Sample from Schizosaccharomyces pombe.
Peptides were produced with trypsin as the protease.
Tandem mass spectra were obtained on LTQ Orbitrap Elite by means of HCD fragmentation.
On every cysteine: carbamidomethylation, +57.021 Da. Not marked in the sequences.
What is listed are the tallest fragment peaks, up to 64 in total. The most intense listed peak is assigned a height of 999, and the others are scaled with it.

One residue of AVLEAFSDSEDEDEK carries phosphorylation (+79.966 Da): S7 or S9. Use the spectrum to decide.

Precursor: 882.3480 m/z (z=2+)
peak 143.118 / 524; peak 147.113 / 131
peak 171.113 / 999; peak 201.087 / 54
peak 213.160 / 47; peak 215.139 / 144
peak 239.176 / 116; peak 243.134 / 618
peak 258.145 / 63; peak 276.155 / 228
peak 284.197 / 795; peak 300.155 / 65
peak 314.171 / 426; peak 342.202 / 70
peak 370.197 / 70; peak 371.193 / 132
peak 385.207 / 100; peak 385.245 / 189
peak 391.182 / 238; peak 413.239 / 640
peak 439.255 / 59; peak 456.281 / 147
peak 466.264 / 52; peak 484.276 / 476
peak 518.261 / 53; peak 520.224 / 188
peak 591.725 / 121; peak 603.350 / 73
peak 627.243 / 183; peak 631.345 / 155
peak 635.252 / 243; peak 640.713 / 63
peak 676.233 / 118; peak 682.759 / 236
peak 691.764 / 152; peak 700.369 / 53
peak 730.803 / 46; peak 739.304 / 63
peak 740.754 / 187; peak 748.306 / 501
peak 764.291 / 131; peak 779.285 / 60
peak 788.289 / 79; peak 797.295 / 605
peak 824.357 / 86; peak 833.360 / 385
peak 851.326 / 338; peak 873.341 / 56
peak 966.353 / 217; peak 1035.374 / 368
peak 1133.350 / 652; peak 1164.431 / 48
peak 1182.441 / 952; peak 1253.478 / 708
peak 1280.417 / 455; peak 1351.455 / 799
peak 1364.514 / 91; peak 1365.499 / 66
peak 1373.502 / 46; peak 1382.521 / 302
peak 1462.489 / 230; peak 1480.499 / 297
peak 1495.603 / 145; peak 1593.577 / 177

y(7) at 851.326 and y(8) at 966.353: consistent with S7, not with S9. The modification sits at S7, so the peptide is AVLEAFS(+79.97)DSEDEDEK.

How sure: high
Assignments: a(2) (143.118), y(1) (147.113), b(2) (171.113), internal EA (201.087), internal VL (213.160), internal LE-CO (215.139), internal LE (243.134), y(2)-H2O (258.145), y(2) (276.155), b(3) (284.197), internal LEA (314.171), internal VLE (342.202), a(4) (385.245), y(3) (391.182), b(4) (413.239), a(5) (456.281), b(5)-H2O (466.264), b(5) (484.276), y(4) (520.224), y(10)-H3PO4 2+ (591.725), a(6) (603.350), y(11)-H3PO4 2+ (627.243), b(6) (631.345), y(5) (635.252), y(10) 2+ (640.713), y(11) 2+ (676.233), y(12)-H3PO4 2+ (691.764), b(7)-H3PO4 (700.369), y(12) 2+ (740.754), y(13)-H3PO4 2+ (748.306), y(6) (764.291), y(13)-H2O 2+ (788.289), y(13) 2+ (797.295), parent-H3PO4 2+ (833.360), y(7) (851.326), parent-H2O 2+ (873.341), y(8) (966.353), y(9)-H3PO4 (1035.374), y(9) (1133.350), y(10)-H3PO4 (1182.441), y(11)-H3PO4 (1253.478), y(10) (1280.417), y(11) (1351.455), b(12) (1373.502), y(12)-H3PO4 (1382.521), y(12)-H2O (1462.489), y(12) (1480.499), y(13)-H3PO4 (1495.603), y(13) (1593.577)